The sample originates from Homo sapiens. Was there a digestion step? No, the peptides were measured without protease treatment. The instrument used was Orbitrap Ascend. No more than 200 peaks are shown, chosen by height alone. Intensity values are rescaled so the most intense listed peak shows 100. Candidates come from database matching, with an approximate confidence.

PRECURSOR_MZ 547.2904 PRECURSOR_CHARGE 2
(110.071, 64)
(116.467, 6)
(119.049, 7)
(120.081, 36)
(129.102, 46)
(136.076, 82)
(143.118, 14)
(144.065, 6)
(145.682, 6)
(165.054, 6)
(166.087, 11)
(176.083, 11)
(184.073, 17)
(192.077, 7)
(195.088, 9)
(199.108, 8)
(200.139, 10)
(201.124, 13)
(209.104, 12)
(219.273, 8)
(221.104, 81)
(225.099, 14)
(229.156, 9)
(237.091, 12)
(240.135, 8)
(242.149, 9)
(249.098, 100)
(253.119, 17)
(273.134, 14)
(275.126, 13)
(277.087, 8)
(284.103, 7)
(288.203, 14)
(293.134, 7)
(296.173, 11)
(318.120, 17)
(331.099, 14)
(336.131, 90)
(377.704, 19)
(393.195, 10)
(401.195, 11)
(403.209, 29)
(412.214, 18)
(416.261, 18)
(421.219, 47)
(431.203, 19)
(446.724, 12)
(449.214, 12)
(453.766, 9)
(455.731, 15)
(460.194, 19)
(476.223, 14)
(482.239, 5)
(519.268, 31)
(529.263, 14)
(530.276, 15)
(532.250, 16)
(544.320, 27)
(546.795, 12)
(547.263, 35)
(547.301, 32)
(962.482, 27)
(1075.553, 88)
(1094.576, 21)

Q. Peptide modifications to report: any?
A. Yes. Reportable: cyclisation to pyroglutamate on the N-terminus.

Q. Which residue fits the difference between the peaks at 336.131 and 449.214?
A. The gap comes to 113.083. The residue that fits is leucine or isoleucine (L/I), residue mass 113.084.

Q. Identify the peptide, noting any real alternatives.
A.
#1 [-17.0265]-QHSLTQQRL - 99%

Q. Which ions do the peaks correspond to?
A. [(110.07, "imm H"), (221.10, "a2"), (249.10, "b2"), (288.20, "y2"), (318.12, "b3-H2O"), (336.13, "b3"), (416.26, "y3"), (421.22, "a4"), (431.20, "b4-H2O"), (449.21, "b4"), (532.25, "b5-H2O"), (544.32, "y4"), (962.48, "b8")]

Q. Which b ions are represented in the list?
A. b2, b3, b4 and b8.

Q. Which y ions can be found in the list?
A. y2, y3 and y4.

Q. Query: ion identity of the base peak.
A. The identity of the m/z 249.098 peak is b2: the first 2 residues (QH), charge 1+.